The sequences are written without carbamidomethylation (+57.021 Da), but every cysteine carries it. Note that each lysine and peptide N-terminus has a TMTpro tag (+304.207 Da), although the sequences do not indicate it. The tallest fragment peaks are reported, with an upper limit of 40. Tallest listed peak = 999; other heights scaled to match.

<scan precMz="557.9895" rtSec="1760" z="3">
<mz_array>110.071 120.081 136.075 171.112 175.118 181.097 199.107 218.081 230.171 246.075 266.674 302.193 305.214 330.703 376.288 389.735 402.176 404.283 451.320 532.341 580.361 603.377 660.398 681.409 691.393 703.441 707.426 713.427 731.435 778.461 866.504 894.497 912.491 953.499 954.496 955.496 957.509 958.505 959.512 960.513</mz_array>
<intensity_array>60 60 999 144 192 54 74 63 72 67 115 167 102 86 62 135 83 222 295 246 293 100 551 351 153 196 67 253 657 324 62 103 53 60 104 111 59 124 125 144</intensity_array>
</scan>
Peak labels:
immonium Y 136.08
internal PT-28 171.11
internal PT-18 181.10
internal PT 199.11
cleaved tag 305.21
a1 376.29
y4^2 389.74
b1 404.28
y1 451.32
b2 532.34
y2 580.36
b3 603.38
b4 660.40
y3 681.41
a5 703.44
b5-18 713.43
b5 731.44
y4 778.46
a6 866.50
b6 894.50
Ranking:
* VQAGAYPTEK, probability 99%
Mods: only the fixed ones
Explained intensity: 73%
Bond coverage: 9 of 9
Protein: Neuroguidin (NGDN, Q8NEJ9)
Residues: 39-48
Protein's organism: Homo sapiens
Residues whose order the peaks leave open: none

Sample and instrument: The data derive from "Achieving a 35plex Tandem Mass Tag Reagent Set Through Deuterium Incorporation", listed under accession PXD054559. Sample: Homo sapiens. The study extends TMTpro isobaric tagging to a 35-plex set by adding deuterium-containing reporter variants, normalising non-deuterated and deuterated channels as separate sub-plexes joined by a bridge channel. The approach was applied to compare protein expression between human cell lines and to a cysteine chemoproteomics experiment for compounds binding Pin1 cysteine-113. Sample conditions: material: cells. Enzymatic digestion was performed using trypsin. Fragment ions were generated by HCD.